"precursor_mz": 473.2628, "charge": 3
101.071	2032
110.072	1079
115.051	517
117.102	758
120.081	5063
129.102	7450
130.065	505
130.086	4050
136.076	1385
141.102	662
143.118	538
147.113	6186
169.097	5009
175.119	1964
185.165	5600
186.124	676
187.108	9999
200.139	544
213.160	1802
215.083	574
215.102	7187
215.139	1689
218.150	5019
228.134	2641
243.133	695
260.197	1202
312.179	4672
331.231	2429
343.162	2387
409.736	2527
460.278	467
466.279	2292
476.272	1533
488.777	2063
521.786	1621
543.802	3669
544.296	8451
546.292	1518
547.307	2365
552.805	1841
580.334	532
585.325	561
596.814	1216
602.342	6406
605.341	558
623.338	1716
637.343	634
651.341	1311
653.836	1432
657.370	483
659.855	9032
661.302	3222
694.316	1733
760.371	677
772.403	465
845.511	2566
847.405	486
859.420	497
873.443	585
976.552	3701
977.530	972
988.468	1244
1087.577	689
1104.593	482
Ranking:
- VDVQMK[+57.0215]LSEIAK - likely, 75%
Precursor neutral mass: 1416.767 Da
Annotated peaks: 187.108 -> a2 | 659.855 -> y11^2+ | 544.296 -> y9-NH3^2+ | 129.102 -> y1-H2O | 215.102 -> b2 | 602.342 -> y10^2+ | 147.113 -> y1 | 218.150 -> y2 | 130.086 -> y1-NH3 | 976.552 -> y8 | 543.802 -> y9-H2O^2+ | 228.134 -> int. VQ | 845.511 -> y7 | 331.231 -> y3 | 343.162 -> int. DVQ | 547.307 -> y5 | 488.777 -> y8^2+ | 101.071 -> imm. Q | 552.805 -> y9^2+ | 215.139 -> int. EI-CO | 651.341 -> y11-NH3^2+ | 243.133 -> int. EI | 1087.577 -> y9-NH3 | 200.139 -> y2-H2O | 1104.593 -> y9 | 460.278 -> y4

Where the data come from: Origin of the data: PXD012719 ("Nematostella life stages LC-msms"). Sample species: Nematostella vectensis. Digestion was done with trypsin. For these measurements the instrument was Q Exactive and fragmentation was done by HCD.